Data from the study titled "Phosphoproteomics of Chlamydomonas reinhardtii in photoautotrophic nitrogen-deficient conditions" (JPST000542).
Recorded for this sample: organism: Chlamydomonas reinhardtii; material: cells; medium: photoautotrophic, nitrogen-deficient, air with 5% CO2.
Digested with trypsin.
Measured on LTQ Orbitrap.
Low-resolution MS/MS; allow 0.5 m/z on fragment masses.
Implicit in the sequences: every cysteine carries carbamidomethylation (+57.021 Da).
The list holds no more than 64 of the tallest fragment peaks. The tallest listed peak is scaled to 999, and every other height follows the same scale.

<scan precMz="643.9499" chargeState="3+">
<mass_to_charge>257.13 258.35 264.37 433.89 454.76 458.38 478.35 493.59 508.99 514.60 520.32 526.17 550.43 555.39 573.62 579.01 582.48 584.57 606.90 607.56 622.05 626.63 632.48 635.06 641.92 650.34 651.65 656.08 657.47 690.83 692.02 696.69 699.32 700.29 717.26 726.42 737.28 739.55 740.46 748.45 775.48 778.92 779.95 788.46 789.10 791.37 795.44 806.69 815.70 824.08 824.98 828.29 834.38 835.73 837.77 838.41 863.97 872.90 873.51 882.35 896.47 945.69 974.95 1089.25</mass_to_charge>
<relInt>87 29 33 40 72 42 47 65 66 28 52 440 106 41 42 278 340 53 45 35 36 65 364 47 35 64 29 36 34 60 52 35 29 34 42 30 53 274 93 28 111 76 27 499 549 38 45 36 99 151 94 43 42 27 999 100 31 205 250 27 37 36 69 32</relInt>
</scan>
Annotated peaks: 257.13 b3; 458.38 y4; 526.17 y14-H3PO4(3+) or y13(3+); 582.48 y15(3+); 606.90 y11-H3PO4(2+); 699.32 b7-H2O; 700.29 b7-NH3; 717.26 b7; 739.55 y12(2+); 789.10 y13(2+); 824.08 y15-H3PO4(2+); 837.77 y14(2+); 872.90 y15(2+)
Possible sequences: {"GQAPVS[Phospho]PSHIS[Phospho]HNPSVR": "medium, 70%", "GQAPVS[Phospho]PSHISHNPS[Phospho]VR": "very low, 15%", "GQAPVS[Phospho]PS[Phospho]HISHNPSVR": "very low, 15%"}
Measured neutral mass: 1928.828 Da